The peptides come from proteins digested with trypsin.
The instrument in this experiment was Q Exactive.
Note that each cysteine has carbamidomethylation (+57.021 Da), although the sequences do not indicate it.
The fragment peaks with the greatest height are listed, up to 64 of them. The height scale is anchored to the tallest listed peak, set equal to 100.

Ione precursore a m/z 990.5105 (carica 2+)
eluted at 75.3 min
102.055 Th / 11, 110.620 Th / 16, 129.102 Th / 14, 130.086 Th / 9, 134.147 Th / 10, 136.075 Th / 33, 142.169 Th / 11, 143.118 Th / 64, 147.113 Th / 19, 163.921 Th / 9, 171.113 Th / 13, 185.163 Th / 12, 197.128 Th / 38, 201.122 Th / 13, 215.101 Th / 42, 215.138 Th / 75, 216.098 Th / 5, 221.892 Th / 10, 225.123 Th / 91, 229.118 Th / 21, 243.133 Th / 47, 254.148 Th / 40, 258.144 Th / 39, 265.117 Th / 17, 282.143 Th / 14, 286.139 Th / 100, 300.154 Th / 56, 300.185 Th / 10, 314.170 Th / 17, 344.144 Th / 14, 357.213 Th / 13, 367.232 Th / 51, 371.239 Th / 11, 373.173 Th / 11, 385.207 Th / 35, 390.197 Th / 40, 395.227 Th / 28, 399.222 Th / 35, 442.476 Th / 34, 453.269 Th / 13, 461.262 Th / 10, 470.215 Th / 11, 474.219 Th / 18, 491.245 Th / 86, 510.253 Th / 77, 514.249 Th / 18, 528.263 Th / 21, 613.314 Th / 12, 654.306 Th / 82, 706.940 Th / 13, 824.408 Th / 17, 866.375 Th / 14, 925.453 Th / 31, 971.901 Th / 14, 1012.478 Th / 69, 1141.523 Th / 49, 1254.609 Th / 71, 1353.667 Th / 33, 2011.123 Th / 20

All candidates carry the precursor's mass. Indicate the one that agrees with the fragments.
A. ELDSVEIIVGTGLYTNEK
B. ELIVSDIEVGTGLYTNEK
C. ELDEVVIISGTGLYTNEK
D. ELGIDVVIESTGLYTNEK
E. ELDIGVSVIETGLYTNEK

D, ELGIDVVIESTGLYTNEK.

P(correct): 99%
Explained peaks:
  286.139 internal GID
  225.123 b2-H2O
  491.245 y4
  654.306 y5
  510.253 b5-H2O
  215.138 a2
  1254.609 y11
  1012.478 y9
  143.118 internal LG-CO
  300.154 b3
  1141.523 y10
  243.133 b2
  215.101 internal DV
  390.197 y3
  258.144 y2-H2O
  399.222 internal LGID
  385.207 internal GIDV
  1353.667 y12
  136.075 imm. Y
  925.453 y8
  395.227 b4-H2O
  528.263 b5
  229.118 internal ID
  147.113 y1
  474.219 y4-NH3
  824.408 y7
  314.170 internal DVV
  265.117 internal YT
  129.102 y1-H2O
  282.143 b3-H2O
  171.113 internal LG
  201.122 internal ID-CO
  373.173 y3-NH3
  102.055 a1
  130.086 y1-NH3
  216.098 internal TN